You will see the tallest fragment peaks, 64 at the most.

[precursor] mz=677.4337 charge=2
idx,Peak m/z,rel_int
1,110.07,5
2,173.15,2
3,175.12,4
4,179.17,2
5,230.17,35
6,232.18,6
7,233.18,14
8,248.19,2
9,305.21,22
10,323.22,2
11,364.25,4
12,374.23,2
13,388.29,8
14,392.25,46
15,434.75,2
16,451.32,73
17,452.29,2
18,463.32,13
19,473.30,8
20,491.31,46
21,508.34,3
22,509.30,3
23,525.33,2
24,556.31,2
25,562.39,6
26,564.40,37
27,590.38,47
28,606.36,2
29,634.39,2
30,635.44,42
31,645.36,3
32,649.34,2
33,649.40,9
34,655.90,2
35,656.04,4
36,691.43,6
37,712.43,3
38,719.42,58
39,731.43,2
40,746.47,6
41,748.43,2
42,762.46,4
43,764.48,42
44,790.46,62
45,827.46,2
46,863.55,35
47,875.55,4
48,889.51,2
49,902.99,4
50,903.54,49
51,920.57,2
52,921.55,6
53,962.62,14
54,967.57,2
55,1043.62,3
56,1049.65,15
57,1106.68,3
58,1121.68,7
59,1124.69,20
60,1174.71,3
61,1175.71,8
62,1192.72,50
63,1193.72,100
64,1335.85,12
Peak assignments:
451.32: y1+ +K[TMTpro]
564.40: y2+ +L
635.44: y3+ +A
764.48: y4+ +E
863.55: y5+ +V
962.62: y6+ +V
392.25: b1+ +[TMTpro]-S
491.31: b2+ +V
590.38: b3+ +V
719.42: b4+ +E
790.46: b5+ +A
903.54: b6+ +L
746.47: y4-H2O+
374.23: y4-NH3++
473.30: b2-H2O+
364.25: a1+
463.32: a2+
562.39: a3+
691.43: a4+
762.46: a5+
875.55: a6+
305.21: tag ion
Likeliest peptide: [TMTpro]-SVVEALK[TMTpro]
Confidence in the match: 0.99
Other candidates: none close
Modified residues: a TMTpro tag on the N-terminus and a TMTpro tag on K7
Chemical formula: C49[13C]14H110N10[15N]4O17
Calculated monoisotopic mass: 1352.8524 Da
Matched intensity: 63%
Protein match: Ribosome-recycling factor, mitochondrial (Mrrf, Q9D6S7)
Residues: 94-100
Taxon: Mus musculus
Observed mass: 1352.853 Da
Residues whose order the peaks leave open: none

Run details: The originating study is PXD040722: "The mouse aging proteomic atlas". Organism: Mus musculus. Sample details: strain: C57BL/6J; genotype: wild type; mixed in run: ages 6, 15, 24 and 30 months. The enzyme used for digestion was trypsin. Note that the instrument was Orbitrap Fusion Lumos.